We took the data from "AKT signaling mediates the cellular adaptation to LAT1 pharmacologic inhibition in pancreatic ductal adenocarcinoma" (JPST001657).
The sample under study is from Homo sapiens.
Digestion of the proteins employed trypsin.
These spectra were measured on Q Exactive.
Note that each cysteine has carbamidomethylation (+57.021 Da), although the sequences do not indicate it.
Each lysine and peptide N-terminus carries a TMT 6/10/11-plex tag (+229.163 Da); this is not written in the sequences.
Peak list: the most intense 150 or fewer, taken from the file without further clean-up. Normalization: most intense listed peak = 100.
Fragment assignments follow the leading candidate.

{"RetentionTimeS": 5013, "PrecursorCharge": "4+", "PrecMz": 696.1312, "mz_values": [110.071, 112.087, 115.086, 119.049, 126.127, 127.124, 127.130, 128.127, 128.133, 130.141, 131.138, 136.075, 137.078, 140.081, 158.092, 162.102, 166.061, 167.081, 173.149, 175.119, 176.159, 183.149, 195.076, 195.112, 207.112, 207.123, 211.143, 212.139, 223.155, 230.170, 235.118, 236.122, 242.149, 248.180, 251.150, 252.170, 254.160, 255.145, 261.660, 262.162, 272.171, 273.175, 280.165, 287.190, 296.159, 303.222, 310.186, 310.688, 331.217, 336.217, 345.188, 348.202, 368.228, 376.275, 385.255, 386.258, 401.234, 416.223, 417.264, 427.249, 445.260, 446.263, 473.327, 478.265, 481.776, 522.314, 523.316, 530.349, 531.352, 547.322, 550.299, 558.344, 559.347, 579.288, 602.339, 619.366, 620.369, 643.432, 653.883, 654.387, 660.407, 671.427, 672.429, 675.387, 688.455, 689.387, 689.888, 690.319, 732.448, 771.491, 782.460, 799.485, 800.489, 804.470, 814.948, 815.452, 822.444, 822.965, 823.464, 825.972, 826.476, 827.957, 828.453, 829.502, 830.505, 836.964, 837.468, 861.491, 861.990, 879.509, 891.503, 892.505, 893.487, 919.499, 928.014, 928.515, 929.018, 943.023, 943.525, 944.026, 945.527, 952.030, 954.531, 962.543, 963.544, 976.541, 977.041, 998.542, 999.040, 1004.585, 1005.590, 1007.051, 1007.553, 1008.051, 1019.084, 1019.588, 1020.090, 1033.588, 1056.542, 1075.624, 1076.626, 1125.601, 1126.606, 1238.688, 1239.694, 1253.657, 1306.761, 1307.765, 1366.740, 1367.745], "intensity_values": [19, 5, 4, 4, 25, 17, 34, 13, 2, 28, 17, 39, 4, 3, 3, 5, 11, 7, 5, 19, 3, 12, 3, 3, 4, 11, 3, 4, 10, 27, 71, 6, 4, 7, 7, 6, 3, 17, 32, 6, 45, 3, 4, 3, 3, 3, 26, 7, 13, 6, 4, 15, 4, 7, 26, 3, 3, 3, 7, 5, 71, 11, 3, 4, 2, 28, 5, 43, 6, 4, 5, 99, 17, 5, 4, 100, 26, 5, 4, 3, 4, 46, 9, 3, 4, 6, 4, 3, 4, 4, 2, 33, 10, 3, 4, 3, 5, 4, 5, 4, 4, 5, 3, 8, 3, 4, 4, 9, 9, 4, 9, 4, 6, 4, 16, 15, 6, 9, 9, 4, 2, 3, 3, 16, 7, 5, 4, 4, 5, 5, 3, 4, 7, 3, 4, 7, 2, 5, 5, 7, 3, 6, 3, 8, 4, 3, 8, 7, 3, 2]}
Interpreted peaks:
y1 +R 175.119
y2 +P 272.171
y3 +I 385.255
y4 +H 522.314
y4(2+) 261.660
y5 +P 619.366
y5(2+) 310.186
y6 +I 732.448
y7 +P 829.502
b1 +T 331.217
b2 +N 445.260
b3 +I 558.344
b4 +L 671.427
b5 +Q 799.485
b6 +Y 962.543
b7 +A 1033.588
b10(2+) +STR 689.387
b13(2+) +PPT 836.964
y1-NH3 158.092
y2-H2O 254.160
y2-NH3 255.145
y3-NH3 368.228
y5-NH3 602.339
y12-H3PO4 1306.761
y12-H3PO4(2+) 653.883
y14-H2O(2+) 822.444
y15-H3PO4(2+) 825.972
y16-H3PO4(2+) 861.491
y17-H3PO4(2+) 943.023
y18-H3PO4(2+) 1007.051
b2-H2O 427.249
b5-NH3 782.460
b6-NH3 945.527
b13-H2O(2+) 827.957
b15-H3PO4(2+) 928.014
b16-H3PO4(2+) 976.541
a1 303.222
a2 417.264
a3 530.349
a4 643.432
a5 771.491
a7 1005.590
internal PI-CO 183.149
internal PP 195.112
internal PH-CO 207.123
internal PI 211.143
internal HI-CO 223.155
internal PH 235.118
internal LQ 242.149
internal HI 251.150
internal PPT 296.159
internal STR 345.188
internal IPH 348.202
internal ASTR 416.223
Imm-H 110.071
Imm-R-NH3 112.087
Imm-Y 136.075
intact tag 230.170
reporter 126.127
reporter 127.124
reporter 127.130
reporter 128.127
reporter 128.133
reporter 130.141
reporter 131.138
Imm-Y iso1 137.078
internal PH iso1 236.122
y4(2+) iso1 262.162
y2 iso1 273.175
y5(2+) iso1 310.688
y3 iso1 386.258
b2 iso1 446.263
y4 iso1 523.316
a3 iso1 531.352
b3 iso1 559.347
y5 iso1 620.369
y12-H3PO4(2+) iso1 654.387
b4 iso1 672.429
b10(2+) iso1 689.888
b5 iso1 800.489
y15-H3PO4(2+) iso1 826.476
b13-H2O(2+) iso1 828.453
y7 iso1 830.505
b13(2+) iso1 837.468
y16-H3PO4(2+) iso1 861.990
b15-H3PO4(2+) iso1 928.515
b15-H3PO4(2+) iso2 929.018
y17-H3PO4(2+) iso1 943.525
y17-H3PO4(2+) iso2 944.026
b6 iso1 963.544
b16-H3PO4(2+) iso1 977.041
y18-H3PO4(2+) iso1 1007.553
y18-H3PO4(2+) iso2 1008.051
y12-H3PO4 iso1 1307.765
Top candidate: TNILQYASTRPPTLS[+79.9663]PIPHIPR
Assignment confidence: moderate, 80%
Alternatives: TNILQYASTRPPT[+79.9663]LSPIPHIPR (very low, 15%)
Protein: Retinoblastoma-associated protein (RB1, P06400)
Position in protein: 766-787
Precursor neutral mass: 2780.496 Da